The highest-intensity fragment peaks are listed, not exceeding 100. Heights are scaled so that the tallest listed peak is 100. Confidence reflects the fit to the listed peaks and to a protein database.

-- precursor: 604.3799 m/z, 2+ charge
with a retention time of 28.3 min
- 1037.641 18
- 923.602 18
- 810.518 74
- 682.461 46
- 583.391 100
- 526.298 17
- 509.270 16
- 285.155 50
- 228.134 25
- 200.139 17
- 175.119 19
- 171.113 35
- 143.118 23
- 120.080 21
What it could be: {"QVLGAGLPVVVR": "medium", "QVGLAGLPVVVR": "very low"}
Identified fragments for the first candidate:
* 143.118 = internal LG-CO
* 171.113 = internal LG
* 175.119 = y1
* 200.139 = a2
* 228.134 = b2
* 509.270 = b6-NH3
* 526.298 = b6
* 682.461 = y6
* 810.518 = y8

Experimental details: Recorded for this sample: material: biological traces on historical clothing; extract: SDS-PAGE single band, trypsin digest. Peptides were generated by digestion with trypsin. Spectra from Orbitrap Astral.